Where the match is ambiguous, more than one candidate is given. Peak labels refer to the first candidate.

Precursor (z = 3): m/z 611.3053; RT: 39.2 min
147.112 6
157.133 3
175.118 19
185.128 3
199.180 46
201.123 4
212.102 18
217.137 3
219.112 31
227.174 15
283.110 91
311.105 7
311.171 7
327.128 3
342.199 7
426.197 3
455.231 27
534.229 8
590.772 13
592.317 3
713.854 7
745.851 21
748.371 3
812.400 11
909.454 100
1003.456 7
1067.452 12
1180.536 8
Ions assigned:
| m/z | ion |
|---|---|
| 175.118 | y1 |
| 748.371 | y6 |
| 1067.452 | y9 |
| 534.229 | y9++ |
| 1180.536 | y10 |
| 590.772 | y10++ |
| 745.851 | y13++ |
| 227.174 | b2 |
| 342.199 | b3 |
| 1003.456 | y9-CH4SO |
| 713.854 | y13-CH4SO++ |
| 199.180 | a2 |
| 311.171 | PNV internal |
| 327.128 | DPN internal |
| 426.197 | DPNV internal |
Sequences that fit:
1. ILDPNVIGM[+15.9949]DHYTTAR (0.90)
Modified residues: oxidation on M9 | Bond coverage: 6 of 15 | Order not fixed by the main ion series: P4-V6, G8-D10, H11-A15

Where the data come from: Protease used: trypsin. Run on Q Exactive HF.